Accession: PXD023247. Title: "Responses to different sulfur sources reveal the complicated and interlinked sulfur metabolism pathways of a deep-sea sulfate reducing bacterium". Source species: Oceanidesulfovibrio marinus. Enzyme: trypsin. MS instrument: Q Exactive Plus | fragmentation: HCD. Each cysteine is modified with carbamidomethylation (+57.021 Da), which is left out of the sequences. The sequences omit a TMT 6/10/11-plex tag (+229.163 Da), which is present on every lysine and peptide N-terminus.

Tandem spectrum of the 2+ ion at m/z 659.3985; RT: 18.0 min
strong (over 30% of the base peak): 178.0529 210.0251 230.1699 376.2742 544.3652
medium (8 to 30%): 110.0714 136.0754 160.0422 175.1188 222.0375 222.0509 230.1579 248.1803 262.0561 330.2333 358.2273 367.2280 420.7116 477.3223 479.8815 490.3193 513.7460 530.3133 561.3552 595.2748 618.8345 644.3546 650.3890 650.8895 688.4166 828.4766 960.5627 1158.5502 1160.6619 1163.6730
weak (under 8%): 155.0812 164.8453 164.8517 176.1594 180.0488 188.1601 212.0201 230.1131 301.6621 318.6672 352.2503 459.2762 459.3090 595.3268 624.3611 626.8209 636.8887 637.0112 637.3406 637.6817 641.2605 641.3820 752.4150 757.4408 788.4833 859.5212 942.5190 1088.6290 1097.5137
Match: QTANLANK
Est. probability: 0.99
Elemental formula: C51[13C]8H102N14[15N]2O17 | Share of listed intensity explained: 34% | Bond coverage: 7 of 7 | Measured neutral mass: 1316.782 Da | Residues the ladder does not order: none
Peak labels:
230.1699: whole tag
330.2333: a1
358.2273: b1
376.2742: y1
459.2762: b2
490.3193: y2
530.3133: b3
561.3552: y3
644.3546: b4
650.3890: prec-H2O++
650.8895: prec-NH3++
757.4408: b5
788.4833: y5
828.4766: b6
859.5212: y6
942.5190: b7
960.5627: y7